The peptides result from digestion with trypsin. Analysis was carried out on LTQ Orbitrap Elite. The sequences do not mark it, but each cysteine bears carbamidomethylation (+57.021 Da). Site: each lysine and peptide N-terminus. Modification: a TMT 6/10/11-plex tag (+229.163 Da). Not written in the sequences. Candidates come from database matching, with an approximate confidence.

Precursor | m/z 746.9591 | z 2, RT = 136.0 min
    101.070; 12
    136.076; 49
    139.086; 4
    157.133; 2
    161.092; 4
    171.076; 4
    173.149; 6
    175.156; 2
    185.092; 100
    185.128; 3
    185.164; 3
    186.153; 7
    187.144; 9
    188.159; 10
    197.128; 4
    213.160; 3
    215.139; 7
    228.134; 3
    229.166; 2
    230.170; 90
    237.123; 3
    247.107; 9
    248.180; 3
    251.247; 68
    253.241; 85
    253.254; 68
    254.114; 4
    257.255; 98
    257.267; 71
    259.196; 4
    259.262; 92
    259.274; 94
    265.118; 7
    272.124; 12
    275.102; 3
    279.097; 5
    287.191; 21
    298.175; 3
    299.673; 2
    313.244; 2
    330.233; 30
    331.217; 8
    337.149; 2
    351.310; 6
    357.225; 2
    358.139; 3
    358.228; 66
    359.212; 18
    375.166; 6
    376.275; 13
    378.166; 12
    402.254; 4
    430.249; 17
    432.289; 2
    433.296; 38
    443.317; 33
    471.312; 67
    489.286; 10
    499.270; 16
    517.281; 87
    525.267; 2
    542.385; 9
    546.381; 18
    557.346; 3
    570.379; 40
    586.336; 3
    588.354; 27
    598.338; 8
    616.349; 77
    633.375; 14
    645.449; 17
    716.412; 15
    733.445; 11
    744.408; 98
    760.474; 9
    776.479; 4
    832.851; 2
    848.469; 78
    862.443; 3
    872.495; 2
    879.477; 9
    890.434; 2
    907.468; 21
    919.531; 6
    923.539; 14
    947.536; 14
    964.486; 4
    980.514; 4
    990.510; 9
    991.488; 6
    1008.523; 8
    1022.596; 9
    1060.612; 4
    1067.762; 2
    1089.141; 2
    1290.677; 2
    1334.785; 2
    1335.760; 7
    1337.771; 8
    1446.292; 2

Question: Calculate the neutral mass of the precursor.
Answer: That works out to 1491.904 Da: (m/z − 1.00728) × 2.

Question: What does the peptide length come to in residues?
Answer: Residue count: 10.

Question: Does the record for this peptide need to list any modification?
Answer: No, none.

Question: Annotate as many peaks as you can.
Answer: 136.076 immonium Y, 230.170 cleaved tag, 259.196 a1, 287.191 b1, 330.233 a2, 358.228 b2, 376.275 y1, 378.166 int VYD, 433.296 y2, 443.317 a3, 471.312 b3, 542.385 a4, 546.381 y3, 570.379 b4, 645.449 y4, 733.445 b5, 760.474 y5, 848.469 b6, 923.539 y6, 947.536 b7, 1060.612 b8

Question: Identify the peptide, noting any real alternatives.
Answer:
1. GAIVYDVIGK (0.99)

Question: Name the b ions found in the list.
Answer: b1, b2, b3, b4, b5, b6, b7 and b8.

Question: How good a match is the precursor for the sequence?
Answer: Expected m/z 746.9606; deviation -2.0 ppm.

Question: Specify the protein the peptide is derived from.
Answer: Protocadherin Fat 4 (MGAL_10B050667, A0A8B6C553), residues 804 to 813.